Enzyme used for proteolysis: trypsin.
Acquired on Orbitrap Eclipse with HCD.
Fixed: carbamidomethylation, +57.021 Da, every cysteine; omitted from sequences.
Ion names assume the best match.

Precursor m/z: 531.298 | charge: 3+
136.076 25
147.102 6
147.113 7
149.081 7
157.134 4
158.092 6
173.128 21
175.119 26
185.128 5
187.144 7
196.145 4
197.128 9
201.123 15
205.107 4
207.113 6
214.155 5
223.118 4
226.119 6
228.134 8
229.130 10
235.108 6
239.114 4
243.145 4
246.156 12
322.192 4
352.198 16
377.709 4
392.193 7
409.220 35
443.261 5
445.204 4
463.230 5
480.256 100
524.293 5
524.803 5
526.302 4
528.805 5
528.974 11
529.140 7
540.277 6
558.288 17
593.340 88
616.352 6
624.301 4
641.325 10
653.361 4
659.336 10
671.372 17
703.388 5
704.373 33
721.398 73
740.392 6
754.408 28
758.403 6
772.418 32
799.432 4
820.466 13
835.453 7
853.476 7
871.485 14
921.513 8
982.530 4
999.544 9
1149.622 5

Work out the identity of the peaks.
{"175.119": "y1+", "246.156": "y2+", "409.220": "y3+", "480.256": "y4+", "593.340": "y5+", "721.398": "y6+", "820.466": "y7+", "921.513": "y8+", "1149.622": "y10+", "201.123": "b2+", "443.261": "b4+", "558.288": "b5+", "671.372": "b6+", "772.418": "b7+", "871.485": "b8+", "999.544": "b9+", "158.092": "y1-NH3+", "229.130": "y2-NH3+", "392.193": "y3-NH3+", "463.230": "y4-NH3+", "704.373": "y6-NH3+", "540.277": "b5-H2O+", "653.361": "b6-H2O+", "754.408": "b7-H2O+", "377.709": "b7-H2O++", "853.476": "b8-H2O+", "173.128": "a2+", "157.134": "int IA-CO", "185.128": "int IA", "207.113": "int AY-CO", "228.134": "int VQ", "235.108": "int AY", "243.145": "int NK", "445.204": "int SNKD", "136.076": "imm(Y)"}

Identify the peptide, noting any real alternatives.
LSNKDITVQIAYAR, 99%

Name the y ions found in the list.
y1, y2, y3, y4, y5, y6, y7, y8 and y10.

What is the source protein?
Large ribosomal subunit protein uL18 (RpL5, Q9W5R8), residues 55 to 68; number of other genes with the same peptide: 1.

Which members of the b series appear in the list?
b2, b4, b5, b6, b7, b8 and b9.